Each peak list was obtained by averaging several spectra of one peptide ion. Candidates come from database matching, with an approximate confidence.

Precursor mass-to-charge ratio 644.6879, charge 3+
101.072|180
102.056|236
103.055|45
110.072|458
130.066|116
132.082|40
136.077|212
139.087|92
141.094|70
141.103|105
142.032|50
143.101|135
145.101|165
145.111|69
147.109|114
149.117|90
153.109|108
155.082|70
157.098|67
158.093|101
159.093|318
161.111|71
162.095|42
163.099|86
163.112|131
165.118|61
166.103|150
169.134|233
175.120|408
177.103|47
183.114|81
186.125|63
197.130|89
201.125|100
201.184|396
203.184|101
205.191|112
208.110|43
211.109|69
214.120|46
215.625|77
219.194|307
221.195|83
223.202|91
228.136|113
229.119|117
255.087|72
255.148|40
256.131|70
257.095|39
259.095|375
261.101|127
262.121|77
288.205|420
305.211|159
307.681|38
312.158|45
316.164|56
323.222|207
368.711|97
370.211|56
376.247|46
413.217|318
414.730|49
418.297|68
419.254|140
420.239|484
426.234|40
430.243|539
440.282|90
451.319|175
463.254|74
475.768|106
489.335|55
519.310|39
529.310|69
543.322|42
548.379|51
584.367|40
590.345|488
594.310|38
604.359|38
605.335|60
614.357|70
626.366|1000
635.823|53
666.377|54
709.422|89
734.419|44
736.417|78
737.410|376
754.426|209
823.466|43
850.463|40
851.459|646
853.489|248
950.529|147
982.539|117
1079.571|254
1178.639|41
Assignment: [iTRAQ8plex]-DLGFNVEVQPVPGTR
Conf.: almost certain
Calculated monoisotopic mass: 1931.0419 Da
Explained intensity: 45%
Bond coverage: 11 of 14
Source protein: Acetylornithine deacetylase (argE, P23908)
Position in protein: 45-59
Stretches of unproven order: L2-G3, P12-T14
Identified fragments: y(6) at 626.366, b(5) at 851.459, y(4) at 430.243, b(3) at 590.345, b(1) at 420.239, y(1) at 175.120, b(4) at 737.410, y(4)-NH3 at 413.217, b(7) at 1079.571, y(8) at 853.489, immonium E at 102.056, y(7) at 754.426, immonium Q at 101.072, tag ion at 305.211, b(6) at 950.529, y(9) at 982.539, y(1)-NH3 at 158.093, y(7)-H2O^2 at 368.711, a(4) at 709.422, y(7)-H2O at 736.417, y(4)^2 at 215.625, internal PGT at 256.131, y(5) at 529.310, y(3)-NH3 at 316.164, a(5) at 823.466, b(8) at 1178.639

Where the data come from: The biological material was derived from Escherichia coli. Frag. method: HCD.